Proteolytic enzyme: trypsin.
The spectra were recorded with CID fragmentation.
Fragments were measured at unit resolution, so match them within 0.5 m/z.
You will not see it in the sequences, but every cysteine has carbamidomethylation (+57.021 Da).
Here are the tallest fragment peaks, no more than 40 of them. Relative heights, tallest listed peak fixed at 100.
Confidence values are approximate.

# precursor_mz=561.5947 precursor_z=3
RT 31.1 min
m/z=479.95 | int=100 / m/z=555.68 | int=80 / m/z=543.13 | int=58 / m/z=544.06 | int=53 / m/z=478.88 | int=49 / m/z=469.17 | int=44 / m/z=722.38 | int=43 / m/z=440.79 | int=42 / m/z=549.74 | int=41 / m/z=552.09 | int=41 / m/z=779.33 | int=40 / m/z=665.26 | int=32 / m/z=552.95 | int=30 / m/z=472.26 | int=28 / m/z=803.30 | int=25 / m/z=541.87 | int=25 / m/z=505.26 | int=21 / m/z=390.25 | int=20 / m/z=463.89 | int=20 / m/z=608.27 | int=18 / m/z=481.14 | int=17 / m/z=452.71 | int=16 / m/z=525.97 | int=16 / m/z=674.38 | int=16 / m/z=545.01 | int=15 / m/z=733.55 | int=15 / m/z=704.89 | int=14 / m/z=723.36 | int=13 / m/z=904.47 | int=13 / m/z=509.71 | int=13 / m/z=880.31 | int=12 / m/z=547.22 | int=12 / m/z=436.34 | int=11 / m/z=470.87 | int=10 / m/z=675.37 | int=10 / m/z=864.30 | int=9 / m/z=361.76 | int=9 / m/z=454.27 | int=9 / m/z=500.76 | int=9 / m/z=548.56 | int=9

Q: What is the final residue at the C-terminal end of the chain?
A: K, lysine.

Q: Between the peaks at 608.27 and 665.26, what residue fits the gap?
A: The separation is 56.99, consistent with glycine (G) at residue mass 57.02.

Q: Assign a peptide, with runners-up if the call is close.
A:
1. AKDEVMETGGGGDFAAK - very strong, 99%

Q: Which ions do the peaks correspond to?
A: y4 (436.34), y6 (608.27), y7 (665.26), y8 (722.38), y8^2 (361.76), y9 (779.33), y9^2 (390.25), y10 (880.31), y10^2 (440.79), y11^2 (505.26), b5 (543.13), b6 (674.38), b7 (803.30), b8 (904.47), b8^2 (452.71), b10^2 (509.71), b9-18^2 (472.26), b10-18^2 (500.76), b15^2 or y15-18^2 (733.55), prec-18^3 (555.68), y8 13C (723.36)

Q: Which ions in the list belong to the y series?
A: y4, y6, y7, y8, y9, y10 and y11.

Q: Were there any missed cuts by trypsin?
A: 1 in total, after K2.

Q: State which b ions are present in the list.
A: b5, b6, b7, b8 and b10.